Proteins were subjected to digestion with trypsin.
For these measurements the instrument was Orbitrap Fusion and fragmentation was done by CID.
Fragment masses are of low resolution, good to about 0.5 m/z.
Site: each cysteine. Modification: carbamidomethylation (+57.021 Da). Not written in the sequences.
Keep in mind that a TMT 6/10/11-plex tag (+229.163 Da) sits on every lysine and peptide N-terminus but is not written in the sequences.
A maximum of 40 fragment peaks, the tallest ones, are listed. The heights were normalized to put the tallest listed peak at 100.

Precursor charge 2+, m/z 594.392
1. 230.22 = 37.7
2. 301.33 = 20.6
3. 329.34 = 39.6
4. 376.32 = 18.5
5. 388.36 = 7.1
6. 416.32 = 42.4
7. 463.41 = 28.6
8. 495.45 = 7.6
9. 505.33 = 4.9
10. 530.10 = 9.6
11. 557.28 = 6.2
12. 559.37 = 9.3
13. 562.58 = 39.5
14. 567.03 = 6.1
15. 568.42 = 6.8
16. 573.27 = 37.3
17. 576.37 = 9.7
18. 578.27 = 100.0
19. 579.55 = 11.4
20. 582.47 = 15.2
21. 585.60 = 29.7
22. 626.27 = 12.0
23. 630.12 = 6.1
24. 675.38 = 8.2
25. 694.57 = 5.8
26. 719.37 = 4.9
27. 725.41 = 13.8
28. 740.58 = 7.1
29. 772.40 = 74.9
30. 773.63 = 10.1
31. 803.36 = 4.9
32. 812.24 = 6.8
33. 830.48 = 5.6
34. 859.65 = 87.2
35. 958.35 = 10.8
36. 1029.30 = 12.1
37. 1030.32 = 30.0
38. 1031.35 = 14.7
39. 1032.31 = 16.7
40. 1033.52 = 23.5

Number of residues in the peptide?
A total of 7 residues.

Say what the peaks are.
376.32 y1; 463.41 y2; 562.58 y3; 675.38 y4; 772.40 y5; 859.65 y6; 329.34 b1; 416.32 b2; 626.27 b4; 725.41 b5; 495.45 b3-H2O; 301.33 a1; 388.36 a2; 585.60 precursor-H2O^2

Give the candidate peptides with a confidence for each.
VSPIVSK (0.99)

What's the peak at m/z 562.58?
mz=562.58; ion=y3; description=the last 3 residues (VSK), charge 1+

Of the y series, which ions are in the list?
y1, y2, y3, y4, y5 and y6.

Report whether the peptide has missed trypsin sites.
No.

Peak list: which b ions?
b1, b2, b4 and b5.